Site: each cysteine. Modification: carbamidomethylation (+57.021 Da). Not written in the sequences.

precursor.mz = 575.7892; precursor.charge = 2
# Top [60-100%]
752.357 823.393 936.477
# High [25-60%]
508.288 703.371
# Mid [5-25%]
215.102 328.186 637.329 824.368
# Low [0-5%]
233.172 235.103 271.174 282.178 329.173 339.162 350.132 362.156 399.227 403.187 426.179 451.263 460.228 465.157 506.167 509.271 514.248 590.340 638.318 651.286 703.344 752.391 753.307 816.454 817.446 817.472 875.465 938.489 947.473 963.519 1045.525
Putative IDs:
* DVLADEGYIR: 99%
Chemical formula: C50H79N13O18
Error: -2.4 ppm
Matched intensity: 80%
Bonds covered: 6 of 9
From protein: Small ribosomal subunit protein uS8 (rpsH, B8H4E8)
Location: 38-47
Neutral mass: 1149.564 Da
Explained peaks:
215.102 → b2
271.174 → y2-17
328.186 → b3
350.132 → int(EGY)
399.227 → b4
451.263 → y3
460.228 → y8-17^2
465.157 → int(DEGY)
508.288 → y4
509.271 → y9-18^2
514.248 → b5
637.329 → y5
752.357 → y6
823.393 → y7
936.477 → y8

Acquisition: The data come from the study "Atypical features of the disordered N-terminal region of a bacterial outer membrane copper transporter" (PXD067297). The sample material stems from Caulobacter vibrioides NA1000. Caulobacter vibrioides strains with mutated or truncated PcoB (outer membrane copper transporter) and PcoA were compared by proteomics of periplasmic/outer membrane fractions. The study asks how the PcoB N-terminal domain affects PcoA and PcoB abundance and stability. The sample: strain: NA1000; medium: PYE. The sample was digested using trypsin. Spectra were acquired on timsTOF Pro.